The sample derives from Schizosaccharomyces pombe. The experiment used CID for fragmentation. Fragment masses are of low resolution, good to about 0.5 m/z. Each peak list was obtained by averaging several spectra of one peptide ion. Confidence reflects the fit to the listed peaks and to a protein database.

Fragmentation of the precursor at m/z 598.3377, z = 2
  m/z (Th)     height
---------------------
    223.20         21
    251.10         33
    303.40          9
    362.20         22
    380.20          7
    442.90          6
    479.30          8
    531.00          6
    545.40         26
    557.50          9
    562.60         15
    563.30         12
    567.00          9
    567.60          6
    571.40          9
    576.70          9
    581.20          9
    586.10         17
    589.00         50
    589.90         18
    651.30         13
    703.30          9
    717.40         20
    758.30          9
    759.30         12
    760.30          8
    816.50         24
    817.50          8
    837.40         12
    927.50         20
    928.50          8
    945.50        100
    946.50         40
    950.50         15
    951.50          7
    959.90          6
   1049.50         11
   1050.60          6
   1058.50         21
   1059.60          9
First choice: HIEVGDSVLVK, 0.99
Mods: none; Explained intensity: 72%; Backbone bonds with an ion: 8 of 10; Protein: Probable proteasome subunit beta type-6 (pam1, Q9UQY2); Residues: 198-208
Peak assignments: 945.50 (y9); 589.00 (parent-H2O 2+); 946.50 (y9 isotope); 251.10 (b2); 545.40 (y5); 816.50 (y8); 362.20 (b3-H2O); 223.20 (a2); 1058.50 (y10); 717.40 (y7); 927.50 (y9-H2O); 950.50 (b9); 651.30 (b6); 837.40 (b8); 1049.50 (b10); 1059.60 (y10 isotope); 479.30 (b4); 817.50 (y8 isotope); 380.20 (b3); 951.50 (b9 isotope); 1050.60 (b10 isotope)